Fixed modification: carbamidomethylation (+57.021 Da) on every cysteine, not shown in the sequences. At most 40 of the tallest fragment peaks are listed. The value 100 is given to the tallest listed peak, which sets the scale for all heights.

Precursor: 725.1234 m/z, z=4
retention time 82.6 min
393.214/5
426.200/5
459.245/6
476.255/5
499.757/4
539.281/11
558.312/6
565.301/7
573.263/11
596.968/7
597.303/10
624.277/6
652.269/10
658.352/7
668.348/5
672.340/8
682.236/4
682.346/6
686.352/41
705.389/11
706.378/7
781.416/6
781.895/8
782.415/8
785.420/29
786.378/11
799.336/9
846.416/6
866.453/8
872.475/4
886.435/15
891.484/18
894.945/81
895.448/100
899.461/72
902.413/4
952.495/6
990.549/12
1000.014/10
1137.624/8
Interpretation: IPAGAEFVNPLPESSNHFVSVFVFHR
Conf.: 98%
Modified residues: none
Elemental formula: C136H197N35O36
Calculated mass: 2896.4660 Da
Intensity explained: 82%
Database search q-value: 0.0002
Residues the ladder does not order: I1-E6, P10-L11, S14-H17, S20-V21, F24-R26
What each peak is:
426.20	int(PAGAE)
459.25	y3
539.28	b6
558.31	y4
573.26	int(PAGAEF)
596.97	y15^3
597.30	y15^3 isotope
652.27	int(PESSNH)
658.35	a7
668.35	b7-H2O
686.35	b7
705.39	y5
781.90	y13^2
785.42	b8
846.42	y14^2
886.44	y15-NH3^2
891.48	y7
894.95	y15^2
895.45	y15^2 isotope
899.46	b9
990.55	y8
1000.01	y17^2
1137.62	y9

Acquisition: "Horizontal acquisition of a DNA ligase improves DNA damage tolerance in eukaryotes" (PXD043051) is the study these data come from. Sample origin: Adineta vaga. Protease for the digest: trypsin. The instrument used was timsTOF Pro.